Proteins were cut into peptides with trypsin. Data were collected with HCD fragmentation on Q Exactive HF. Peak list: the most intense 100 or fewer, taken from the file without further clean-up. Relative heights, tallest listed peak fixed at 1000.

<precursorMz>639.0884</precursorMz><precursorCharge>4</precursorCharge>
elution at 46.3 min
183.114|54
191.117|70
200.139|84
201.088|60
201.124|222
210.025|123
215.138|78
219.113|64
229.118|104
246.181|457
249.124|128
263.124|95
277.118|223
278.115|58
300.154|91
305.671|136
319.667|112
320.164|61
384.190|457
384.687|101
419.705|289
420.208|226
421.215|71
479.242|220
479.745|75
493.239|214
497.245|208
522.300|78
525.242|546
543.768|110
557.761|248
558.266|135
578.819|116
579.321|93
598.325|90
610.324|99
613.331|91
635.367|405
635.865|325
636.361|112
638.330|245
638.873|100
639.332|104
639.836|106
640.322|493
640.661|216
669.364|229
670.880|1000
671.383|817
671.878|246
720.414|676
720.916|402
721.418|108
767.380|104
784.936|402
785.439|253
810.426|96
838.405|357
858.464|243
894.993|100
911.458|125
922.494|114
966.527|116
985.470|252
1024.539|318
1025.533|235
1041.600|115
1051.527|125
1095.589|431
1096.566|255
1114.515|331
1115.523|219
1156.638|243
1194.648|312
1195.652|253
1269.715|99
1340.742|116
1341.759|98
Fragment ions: 246.181 is y(2) +VK, 1041.600 is y(9), 1156.638 is y(10) +D, 578.819 is y(10)^2+, 1269.715 is y(11) +L, 635.367 is y(11)^2+, 1340.742 is y(12) +A, 670.880 is y(12)^2+, 720.414 is y(13)^2+ +V, 784.936 is y(14)^2+ +E, 858.464 is y(15)^2+ +F, 525.242 is b(5), 263.124 is b(5)^2+, 319.667 is b(6)^2+ +L, 384.190 is b(7)^2+ +E, 838.405 is b(8) +A, 419.705 is b(8)^2+, 985.470 is b(9) +F, 493.239 is b(9)^2+, 1114.515 is b(10) +E, 557.761 is b(10)^2+, 497.245 is a(5), 183.114 is int(TV-H2O), 191.117 is int(AF-CO), 201.088 is int(EA), 201.124 is int(TV), 219.113 is int(AF), 229.118 is int(EV), 249.124 is int(FE-CO), 277.118 is int(FE), 300.154 is int(EVA), 420.208 is b(8)^2+ iso1, 558.266 is b(10)^2+ iso1, 579.321 is y(10)^2+ iso1, 635.865 is y(11)^2+ iso1, 636.361 is y(11)^2+ iso2, 671.383 is y(12)^2+ iso1, 720.916 is y(13)^2+ iso1, 721.418 is y(13)^2+ iso2, 785.439 is y(14)^2+ iso1, 1115.523 is b(10) iso1
Shortlist:
1) SGKDHLEAFEVALDNVRPTVEVK (0.99)
Chemical formula: C112H181N31O37
Calculated monoisotopic mass: 2552.3235 Da
Matched intensity: 64%
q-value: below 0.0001
Order not shown by the fragments: S1-H5, N15-E21, V22-K23